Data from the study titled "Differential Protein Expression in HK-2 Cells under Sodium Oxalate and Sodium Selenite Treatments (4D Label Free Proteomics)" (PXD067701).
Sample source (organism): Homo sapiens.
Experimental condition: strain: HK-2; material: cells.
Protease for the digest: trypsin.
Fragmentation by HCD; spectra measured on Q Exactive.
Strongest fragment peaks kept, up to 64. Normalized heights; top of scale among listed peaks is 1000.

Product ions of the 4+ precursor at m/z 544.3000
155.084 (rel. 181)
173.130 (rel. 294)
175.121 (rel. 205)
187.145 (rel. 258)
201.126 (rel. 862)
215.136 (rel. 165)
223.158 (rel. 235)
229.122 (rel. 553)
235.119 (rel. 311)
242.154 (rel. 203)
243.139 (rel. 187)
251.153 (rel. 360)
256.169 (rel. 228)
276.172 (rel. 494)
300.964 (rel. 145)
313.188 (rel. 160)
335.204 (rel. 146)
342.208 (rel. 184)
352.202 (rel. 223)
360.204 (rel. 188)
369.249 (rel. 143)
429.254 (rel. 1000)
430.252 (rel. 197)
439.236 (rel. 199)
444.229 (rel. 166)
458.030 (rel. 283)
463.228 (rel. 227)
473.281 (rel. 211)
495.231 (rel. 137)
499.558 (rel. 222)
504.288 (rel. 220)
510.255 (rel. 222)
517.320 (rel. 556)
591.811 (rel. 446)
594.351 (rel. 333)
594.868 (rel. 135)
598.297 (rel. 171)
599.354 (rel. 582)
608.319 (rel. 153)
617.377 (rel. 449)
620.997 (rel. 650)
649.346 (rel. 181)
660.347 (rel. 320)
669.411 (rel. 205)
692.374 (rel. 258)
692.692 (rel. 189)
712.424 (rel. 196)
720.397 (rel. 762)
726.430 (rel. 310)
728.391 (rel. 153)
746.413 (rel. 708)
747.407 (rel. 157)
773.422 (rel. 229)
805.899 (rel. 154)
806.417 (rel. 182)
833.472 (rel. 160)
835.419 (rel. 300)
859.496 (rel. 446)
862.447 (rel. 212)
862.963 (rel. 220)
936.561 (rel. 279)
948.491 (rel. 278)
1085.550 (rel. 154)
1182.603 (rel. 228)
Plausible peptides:
1. VTIHLEDLAPHLDPLAYEK - 99%
Elemental formula: C100H156N24O30 | Protein match: Nesprin-1 (SYNE1, Q8NF91) | Protein's organism: Homo sapiens | Observed mass: 2173.171 Da | Residues whose order the peaks leave open: E6-A9, P14-L15, A16-K19
Peak identities: y4 510.255, y6 720.397, y7 835.419, y8 948.491, y9 1085.550, y10 1182.603, y10^2 591.811, y14^2 805.899, y15^2 862.447, y16^3 620.997, y18^3 692.374, b2 201.126, a2 173.130, PHLD internal 463.228